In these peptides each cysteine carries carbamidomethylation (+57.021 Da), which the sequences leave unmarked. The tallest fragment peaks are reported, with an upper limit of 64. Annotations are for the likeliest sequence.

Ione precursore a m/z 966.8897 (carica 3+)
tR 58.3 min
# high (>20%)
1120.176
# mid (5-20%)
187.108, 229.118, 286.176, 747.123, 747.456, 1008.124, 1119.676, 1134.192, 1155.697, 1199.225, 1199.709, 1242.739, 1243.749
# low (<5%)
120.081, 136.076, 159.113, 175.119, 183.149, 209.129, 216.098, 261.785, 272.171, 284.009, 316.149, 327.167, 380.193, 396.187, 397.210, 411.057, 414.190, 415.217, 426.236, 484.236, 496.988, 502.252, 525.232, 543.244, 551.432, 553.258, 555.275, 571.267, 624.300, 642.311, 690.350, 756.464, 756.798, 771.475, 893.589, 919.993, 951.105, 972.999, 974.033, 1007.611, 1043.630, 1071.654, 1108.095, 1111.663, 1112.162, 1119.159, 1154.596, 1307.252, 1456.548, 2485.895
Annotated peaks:
159.113 → a(2)+
175.119 → y(1)+
187.108 → b(2)+
229.118 → int VE
272.171 → y(2)+
286.176 → b(3)+
316.149 → int VES
397.210 → b(4)-H2O+
415.217 → b(4)+
484.236 → b(5)-H2O+
502.252 → b(5)+
571.267 → b(6)-H2O+
642.311 → b(7)-H2O+
893.589 → y(16)++
1007.611 → y(18)++
1071.654 → y(20)++
1111.663 → y(21)-NH3++
1112.162 → y(21)-NH3++ M+1
1120.176 → y(21)++
1155.697 → y(22)++
1199.225 → y(23)++
1242.739 → y(24)++
1307.252 → y(25)++
Sequence: SVVESSAPGANNLQVNALVARLPLLLPR
Match probability: 90%
Modifications: none
Chemical formula: C128H220N38O38
Calculated monoisotopic mass: 2897.6451 Da
Error: +0.8 ppm
Intensity explained: 59%
From protein: DNA-binding protein RFX5 (RFX5, P48382)
Protein positions: 308-335
Organism: Homo sapiens
Observed mass: 2897.647 Da
Order not fixed by the main ion series: S1-V2, G9-A10, L13-L26

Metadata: Sample source (organism): Homo sapiens. The peptides come from proteins digested with trypsin. Fragmentation type: HCD.